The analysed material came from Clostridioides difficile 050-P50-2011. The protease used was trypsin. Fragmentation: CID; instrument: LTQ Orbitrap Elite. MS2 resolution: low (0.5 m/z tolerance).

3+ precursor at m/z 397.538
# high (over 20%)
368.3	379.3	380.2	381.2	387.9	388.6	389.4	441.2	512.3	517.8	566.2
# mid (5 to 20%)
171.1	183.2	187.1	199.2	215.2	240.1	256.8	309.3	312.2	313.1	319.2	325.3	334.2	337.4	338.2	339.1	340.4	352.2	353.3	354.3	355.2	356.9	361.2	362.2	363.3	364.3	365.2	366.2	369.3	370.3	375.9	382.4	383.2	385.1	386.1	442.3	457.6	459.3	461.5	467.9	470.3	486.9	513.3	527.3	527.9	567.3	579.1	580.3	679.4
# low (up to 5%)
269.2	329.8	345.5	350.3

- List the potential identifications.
  HNLSNLAEHR - high

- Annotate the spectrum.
  y4²⁺ = 256.8, y2 = 312.2, y5²⁺ = 313.1, b6²⁺ = 340.4, y6²⁺ = 370.3, b7²⁺ = 375.9, y3 = 441.2, y3 13C = 442.3, y8²⁺ = 470.3, y4 = 512.3, y4 13C = 513.3, y9²⁺ = 527.3, b5 = 566.2, b5 13C = 567.3, b6 = 679.4

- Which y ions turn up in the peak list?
  y2, y3, y4, y5, y6, y8 and y9.

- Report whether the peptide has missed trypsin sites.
  None were missed.